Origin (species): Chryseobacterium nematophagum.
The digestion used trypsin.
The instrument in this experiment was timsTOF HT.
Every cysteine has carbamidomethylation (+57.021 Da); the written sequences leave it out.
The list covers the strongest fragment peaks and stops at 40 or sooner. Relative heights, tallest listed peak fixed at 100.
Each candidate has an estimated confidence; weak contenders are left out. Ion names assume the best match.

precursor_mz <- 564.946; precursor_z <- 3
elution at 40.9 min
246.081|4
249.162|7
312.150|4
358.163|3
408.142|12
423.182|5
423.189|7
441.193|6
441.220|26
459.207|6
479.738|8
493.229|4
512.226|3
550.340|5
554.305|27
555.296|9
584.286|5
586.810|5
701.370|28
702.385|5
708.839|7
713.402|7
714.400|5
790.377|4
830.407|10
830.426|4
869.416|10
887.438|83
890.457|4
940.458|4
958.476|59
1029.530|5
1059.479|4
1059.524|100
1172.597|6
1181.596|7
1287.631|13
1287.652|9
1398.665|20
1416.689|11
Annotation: [(441.220, "y3"), (554.305, "y4"), (701.370, "y5"), (830.407, "y6"), (887.438, "y7"), (958.476, "y8"), (479.738, "y8++"), (1059.524, "y9"), (1172.597, "y10"), (586.810, "y10++"), (1287.631, "y11"), (1416.689, "y12"), (708.839, "y12++"), (790.377, "y13++"), (869.416, "y7-H2O"), (940.458, "y8-H2O"), (1398.665, "y12-H2O"), (249.162, "a2"), (358.163, "int EDI"), (408.142, "int YED"), (459.207, "int EDIT")]
What it could be: {"LYEDITAGEFLHER": "99%"}
Share of listed intensity explained: 82%
Bonds covered: 11 of 13
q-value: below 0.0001
Taxon: Chryseobacterium nematophagum
Stretches of unproven order: H12-R14